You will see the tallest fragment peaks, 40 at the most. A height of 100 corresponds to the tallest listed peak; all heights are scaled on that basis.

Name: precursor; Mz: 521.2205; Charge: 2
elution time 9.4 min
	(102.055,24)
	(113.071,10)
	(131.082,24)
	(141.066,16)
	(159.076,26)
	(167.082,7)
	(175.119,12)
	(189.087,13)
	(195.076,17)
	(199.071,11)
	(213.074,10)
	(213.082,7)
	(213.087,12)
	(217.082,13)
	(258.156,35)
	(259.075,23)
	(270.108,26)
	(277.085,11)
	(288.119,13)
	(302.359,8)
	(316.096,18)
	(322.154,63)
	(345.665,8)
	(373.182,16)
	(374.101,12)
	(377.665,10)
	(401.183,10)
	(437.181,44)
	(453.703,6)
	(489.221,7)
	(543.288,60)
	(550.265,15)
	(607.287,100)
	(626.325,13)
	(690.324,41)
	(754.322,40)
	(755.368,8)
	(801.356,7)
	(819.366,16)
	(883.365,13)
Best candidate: ASEM[+15.9949]GLDM[+15.9949]R (99%)
Modified residues: oxidation on M4 and oxidation on M8; Formula: C39H68N12O17S2; Theoretical neutral mass: 1040.4267 Da; Bond coverage: 7 of 8; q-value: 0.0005; Order taken from the database: A1-S2
What each peak is: 102.055: immonium E | 131.082: a2 | 141.066: b2-H2O | 159.076: b2 | 175.119: y1 | 189.087: internal SE-CO | 199.071: internal SE-H2O | 217.082: internal SE | 258.156: y2-CH4SO | 259.075: internal EM[+15.9949]-H2O | 270.108: b3-H2O | 277.085: internal EM[+15.9949] | 288.119: b3 | 322.154: y2 | 345.665: y6-CH4SO(2+) | 373.182: y3-CH4SO | 377.665: y6(2+) | 437.181: y3 | 489.221: parent-CH4SO(2+) | 543.288: y5-CH4SO | 550.265: y4 | 607.287: y5 | 690.324: y6-CH4SO | 754.322: y6 | 819.366: y7-CH4SO | 883.365: y7

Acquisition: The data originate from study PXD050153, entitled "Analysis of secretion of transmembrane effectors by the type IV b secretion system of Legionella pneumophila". The sample was prepared from Legionella pneumophila. Enzyme: trypsin. The instrument was Q Exactive, and the fragmentation method was HCD.